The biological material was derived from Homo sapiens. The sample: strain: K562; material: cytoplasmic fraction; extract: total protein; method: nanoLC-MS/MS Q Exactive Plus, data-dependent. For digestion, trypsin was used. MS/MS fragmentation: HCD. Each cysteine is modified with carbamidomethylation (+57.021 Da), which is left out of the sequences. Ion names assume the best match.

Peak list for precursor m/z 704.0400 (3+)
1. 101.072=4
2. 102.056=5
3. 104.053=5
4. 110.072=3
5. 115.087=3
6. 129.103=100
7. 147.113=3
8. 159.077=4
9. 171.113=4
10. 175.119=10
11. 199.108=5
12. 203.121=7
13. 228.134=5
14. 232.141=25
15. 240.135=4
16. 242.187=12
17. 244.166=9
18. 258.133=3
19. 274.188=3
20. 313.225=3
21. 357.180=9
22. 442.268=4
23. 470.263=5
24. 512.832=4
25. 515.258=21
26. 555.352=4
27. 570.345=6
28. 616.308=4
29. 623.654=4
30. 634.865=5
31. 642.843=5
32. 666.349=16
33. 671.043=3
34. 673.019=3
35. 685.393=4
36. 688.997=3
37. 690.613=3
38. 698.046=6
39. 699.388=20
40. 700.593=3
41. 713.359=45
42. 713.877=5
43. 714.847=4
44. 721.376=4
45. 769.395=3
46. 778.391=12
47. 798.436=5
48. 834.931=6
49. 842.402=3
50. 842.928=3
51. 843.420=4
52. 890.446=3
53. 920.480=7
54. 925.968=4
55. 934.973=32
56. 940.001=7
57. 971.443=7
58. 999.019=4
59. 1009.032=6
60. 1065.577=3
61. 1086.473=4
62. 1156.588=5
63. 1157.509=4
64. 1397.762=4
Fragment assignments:
ion	m/z
y1	175.119
y2	232.141
y5	515.258
y5^2	258.133
y6	616.308
y7	713.359
y7^2	357.180
y8	842.402
y9	971.443
y10	1086.473
y11	1157.509
y15^2	778.391
y16^2	834.931
y18^2	934.973
y18^3	623.654
y19^2	999.019
y19^3	666.349
b2	242.187
b3	313.225
b4	442.268
b5	555.352
b10^2	512.832
b11^2	570.345
b12^2	634.865
b13	1397.762
b13^2	699.388
b15^2	798.436
b18^2	940.001
y17-H2O^2	890.446
y18-H2O^2	925.968
prec-H2O^3	698.046
internal-PT-CO	171.113
internal-PT	199.108
Imm-E	102.056
Candidate sequences:
- IKAEIKAAKADEEPTPADGR [very high]
Modified residues: none
Calculated monoisotopic mass: 2109.1066 Da
Error: -4.0 ppm
Matched intensity: 58%
Species: Homo sapiens
Neutral mass: 2109.098 Da